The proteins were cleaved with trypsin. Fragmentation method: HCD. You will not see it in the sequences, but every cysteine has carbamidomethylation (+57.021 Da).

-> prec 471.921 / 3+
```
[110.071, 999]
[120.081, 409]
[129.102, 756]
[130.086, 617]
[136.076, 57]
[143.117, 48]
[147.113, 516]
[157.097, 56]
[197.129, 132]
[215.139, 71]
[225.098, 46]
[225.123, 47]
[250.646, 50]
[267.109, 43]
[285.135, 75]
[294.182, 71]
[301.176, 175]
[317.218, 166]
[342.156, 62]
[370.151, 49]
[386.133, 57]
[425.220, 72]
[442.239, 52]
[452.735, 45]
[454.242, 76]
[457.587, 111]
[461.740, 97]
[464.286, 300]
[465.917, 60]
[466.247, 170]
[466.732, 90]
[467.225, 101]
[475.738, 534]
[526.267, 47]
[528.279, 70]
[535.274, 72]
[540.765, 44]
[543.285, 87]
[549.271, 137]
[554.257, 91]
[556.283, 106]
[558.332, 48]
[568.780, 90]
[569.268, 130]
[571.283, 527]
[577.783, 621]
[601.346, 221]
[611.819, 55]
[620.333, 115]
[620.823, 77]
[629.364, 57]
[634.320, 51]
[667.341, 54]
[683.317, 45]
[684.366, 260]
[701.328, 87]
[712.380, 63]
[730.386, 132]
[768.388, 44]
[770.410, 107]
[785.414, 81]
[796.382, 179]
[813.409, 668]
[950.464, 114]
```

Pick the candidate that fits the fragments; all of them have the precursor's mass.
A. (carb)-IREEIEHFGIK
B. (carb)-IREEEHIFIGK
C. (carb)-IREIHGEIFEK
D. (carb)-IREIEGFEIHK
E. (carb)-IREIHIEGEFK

Best fit: A

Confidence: very likely
Fragment ions: H immonium 110.07, F immonium 120.08, a1 129.10, y1-NH3 130.09, y1 147.11, b1 157.10, internal EH 267.11, internal HF 285.14, y5++ 301.18, y3 317.22, internal HFG 342.16, b3 442.24, y4 464.29, precursor-H2O+++ 465.92, precursor-NH3+++ 466.25, b7-H2O++ 466.73, b7-NH3++ 467.23, b7++ 475.74, internal REEI 528.28, a4 543.29, b8++ 549.27, b4-NH3 554.26, b9-H2O++ 568.78, b9-NH3++ 569.27, b4 571.28, b9++ 577.78, y5 601.35, y10-H2O++ 620.33, y10-NH3++ 620.82, b10++ 634.32, b5-NH3 667.34, b5 684.37, y6-H2O 712.38, y6 730.39, a6 785.41, b6-NH3 796.38, b6 813.41, b7 950.46